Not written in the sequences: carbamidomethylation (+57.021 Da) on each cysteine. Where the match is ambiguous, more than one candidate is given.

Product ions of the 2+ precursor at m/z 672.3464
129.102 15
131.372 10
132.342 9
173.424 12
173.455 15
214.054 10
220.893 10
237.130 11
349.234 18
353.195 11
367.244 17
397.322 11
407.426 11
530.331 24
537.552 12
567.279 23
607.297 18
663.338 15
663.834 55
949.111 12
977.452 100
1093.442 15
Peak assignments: 977.452: y9; 567.279: y10^2+ +R; 367.244: b3 +IPR; 607.297: y11-NH3^2+; 349.234: b3-H2O; 663.338: p-H2O^2+; 663.834: p-NH3^2+
Sequence: IPRPSVSQGCSR [uncertain]

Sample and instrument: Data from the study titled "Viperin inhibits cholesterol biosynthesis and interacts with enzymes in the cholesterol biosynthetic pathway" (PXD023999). This one is from Homo sapiens. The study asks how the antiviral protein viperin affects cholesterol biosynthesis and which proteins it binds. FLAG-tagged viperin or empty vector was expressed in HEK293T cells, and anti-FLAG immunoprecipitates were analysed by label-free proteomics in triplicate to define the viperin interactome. Experimental condition: strain: HEK293T; material: cells; genotype: 3x-FLAG empty vector; treatment: anti-FLAG pull-down; extract: anti-FLAG immunoprecipitation. Protein cleavage by trypsin. MS instrument: Orbitrap Fusion | fragmentation: HCD.